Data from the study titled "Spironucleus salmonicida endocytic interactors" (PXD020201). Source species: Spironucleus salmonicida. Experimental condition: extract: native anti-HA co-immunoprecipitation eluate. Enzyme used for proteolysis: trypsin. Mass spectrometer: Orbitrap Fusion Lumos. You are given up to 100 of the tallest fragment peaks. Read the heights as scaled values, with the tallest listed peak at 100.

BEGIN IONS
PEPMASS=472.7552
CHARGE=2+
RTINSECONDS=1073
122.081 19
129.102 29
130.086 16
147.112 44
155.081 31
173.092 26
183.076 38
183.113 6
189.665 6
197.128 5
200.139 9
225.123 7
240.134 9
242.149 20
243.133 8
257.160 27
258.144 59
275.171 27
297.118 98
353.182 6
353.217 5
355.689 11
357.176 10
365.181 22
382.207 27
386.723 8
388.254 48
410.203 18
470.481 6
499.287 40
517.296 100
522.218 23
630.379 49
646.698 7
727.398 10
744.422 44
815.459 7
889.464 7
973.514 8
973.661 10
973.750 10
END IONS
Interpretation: EANLEIQK
Certainty: 0.99
PTMs: none
Theoretical neutral mass: 943.4975 Da
Bond coverage: 7 of 7
Source protein: Uncharacterized protein (SS50377_17121, V6LF84)
Protein positions: 1328-1335
Measured neutral mass: 943.496 Da
Order not shown by the fragments: none
Annotated peaks: y4 = 517.296 | b3-H2O = 297.118 | y2-NH3 = 258.144 | y5 = 630.379 | y3 = 388.254 | y6 = 744.422 | y1 = 147.112 | y4-H2O = 499.287 | b2-H2O = 183.076 | y1-H2O = 129.102 | y2-H2O = 257.160 | y2 = 275.171 | a2 = 173.092 | int. IQ = 242.149 | b4-H2O = 410.203 | y1-NH3 = 130.086 | y6-NH3 = 727.398 | int. NLE = 357.176 | int. LE = 243.133 | y7 = 815.459 | int. LE-H2O = 225.123